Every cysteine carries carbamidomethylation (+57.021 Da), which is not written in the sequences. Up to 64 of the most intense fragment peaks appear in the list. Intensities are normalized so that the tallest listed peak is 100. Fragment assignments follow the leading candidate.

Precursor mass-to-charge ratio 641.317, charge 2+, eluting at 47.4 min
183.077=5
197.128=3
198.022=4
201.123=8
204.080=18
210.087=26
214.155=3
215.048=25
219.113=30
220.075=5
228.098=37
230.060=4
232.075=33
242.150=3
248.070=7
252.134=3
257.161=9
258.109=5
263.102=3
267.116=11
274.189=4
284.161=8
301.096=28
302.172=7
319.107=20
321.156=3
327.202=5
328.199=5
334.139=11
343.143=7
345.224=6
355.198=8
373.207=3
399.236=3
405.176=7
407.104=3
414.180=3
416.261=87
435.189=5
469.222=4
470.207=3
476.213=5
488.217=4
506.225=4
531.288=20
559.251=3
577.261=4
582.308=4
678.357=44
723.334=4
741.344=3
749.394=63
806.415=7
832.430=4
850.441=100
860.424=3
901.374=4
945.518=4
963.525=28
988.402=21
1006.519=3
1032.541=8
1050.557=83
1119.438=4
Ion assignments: int. SL 201.123 | a(2)+ 204.080 | int. AF 219.113 | int. CS-CO 220.075 | int. CS-H2O 230.060 | b(2)+ 232.075 | int. AAV 242.150 | int. CS 248.070 | y(2)-NH3+ 257.161 | int. DAA 258.109 | int. FD 263.102 | y(2)+ 274.189 | int. SLT-H2O 284.161 | b(3)-H2O+ 301.096 | int. SLT 302.172 | b(3)+ 319.107 | y(3)-NH3+ 328.199 | int. AFD 334.139 | y(3)+ 345.224 | int. SLTA 373.207 | y(4)-NH3+ 399.236 | int. AFDA 405.176 | b(4)-H2O+ 414.180 | y(4)+ 416.261 | int. TAFD 435.189 | y(5)+ 531.288 | y(6)+ 678.357 | y(7)+ 749.394 | y(8)-H2O+ 832.430 | y(8)+ 850.441 | y(9)-H2O+ 945.518 | y(9)+ 963.525 | y(10)-H2O+ 1032.541 | y(10)+ 1050.557
Peptide: ACSLTAFDAAVR (confidence 99%)
Modified residues: only the fixed ones
Elemental formula: C54H88N16O18S
Theoretical neutral mass: 1280.6183 Da
Bond coverage: 9 of 11
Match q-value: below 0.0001
Source protein: Soluble NSF attachment protein, SNAP family protein (LMXM_02_0310, E9AJJ4)
Position in protein: 625-636
Neutral mass: 1280.619 Da
Residues whose order the peaks leave open: A1-C2, V11-R12

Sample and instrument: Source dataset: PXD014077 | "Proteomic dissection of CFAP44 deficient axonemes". Sample organism: Leishmania mexicana MHOM/GT/2001/U1103. Proteins were digested with trypsin. Fragment spectra were generated by HCD and measured on Q Exactive.